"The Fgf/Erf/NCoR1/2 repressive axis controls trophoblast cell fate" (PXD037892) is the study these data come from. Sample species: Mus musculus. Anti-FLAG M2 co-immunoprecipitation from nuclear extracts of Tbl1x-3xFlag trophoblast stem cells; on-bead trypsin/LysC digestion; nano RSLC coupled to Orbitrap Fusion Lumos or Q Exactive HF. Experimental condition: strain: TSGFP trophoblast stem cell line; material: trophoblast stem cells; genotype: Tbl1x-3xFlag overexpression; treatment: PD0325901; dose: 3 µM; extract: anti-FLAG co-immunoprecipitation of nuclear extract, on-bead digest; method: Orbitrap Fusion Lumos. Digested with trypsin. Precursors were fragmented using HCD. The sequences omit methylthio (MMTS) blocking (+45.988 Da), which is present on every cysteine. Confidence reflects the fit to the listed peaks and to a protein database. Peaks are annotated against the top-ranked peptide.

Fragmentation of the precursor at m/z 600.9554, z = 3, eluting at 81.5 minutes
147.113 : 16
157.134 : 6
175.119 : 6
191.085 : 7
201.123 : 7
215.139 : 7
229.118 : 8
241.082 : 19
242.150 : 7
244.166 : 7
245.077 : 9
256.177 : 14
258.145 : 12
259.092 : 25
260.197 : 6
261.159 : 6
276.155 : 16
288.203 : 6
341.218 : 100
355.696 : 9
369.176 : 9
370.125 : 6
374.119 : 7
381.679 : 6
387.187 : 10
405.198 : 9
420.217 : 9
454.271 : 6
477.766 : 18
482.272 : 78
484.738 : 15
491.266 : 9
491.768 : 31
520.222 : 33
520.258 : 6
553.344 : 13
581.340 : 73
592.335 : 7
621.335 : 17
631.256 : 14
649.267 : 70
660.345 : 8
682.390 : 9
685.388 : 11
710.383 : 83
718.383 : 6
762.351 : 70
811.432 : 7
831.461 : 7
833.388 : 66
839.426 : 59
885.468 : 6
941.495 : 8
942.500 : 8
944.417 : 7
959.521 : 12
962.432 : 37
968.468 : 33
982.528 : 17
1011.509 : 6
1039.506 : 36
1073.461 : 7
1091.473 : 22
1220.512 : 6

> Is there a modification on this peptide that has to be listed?
No modification to report.

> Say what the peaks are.
y_1 +K (147.113); y_2 +E (276.155); y_3 +E (405.198); y_4 +D (520.222); y_5 +E (649.267); y_6 +L (762.351); y_6(2+) (381.679); y_7 +A (833.388); y_8 +E (962.432); y_9 +E (1091.473); y_10 +E (1220.512); b_2 +RV (256.177); b_4 +PE (482.272); b_5 +V (581.340); b_6 +E (710.383); b_6(2+) (355.696); b_7 +E (839.426); b_7(2+) (420.217); b_8 +E (968.468); b_8(2+) (484.738); b_9 +A (1039.506); b_9(2+) (520.258); y_2-18 (258.145); y_3-18 (387.187); y_5-18 (631.256); y_8-18 (944.417); y_9-18 (1073.461); a_5 (553.344); a_6 (682.390); a_7 (811.432); a_9 (1011.509); int EV-28 (201.123); int EV (229.118); int EE-18 (241.082); int ED (245.077); int EE (259.092); int EDE (374.119)

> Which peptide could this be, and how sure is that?
RVPEVEEEALEDEEK
Certainty: near certain

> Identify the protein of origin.
U4/U6.U5 tri-snRNP-associated protein 1 (Sart1, Q9Z315), residues 446 to 460.

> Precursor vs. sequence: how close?
m/z calculated: 600.9548. Resulting error: +1.0 ppm.

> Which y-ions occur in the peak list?
y1, y2, y3, y4, y5, y6, y7, y8, y9 and y10.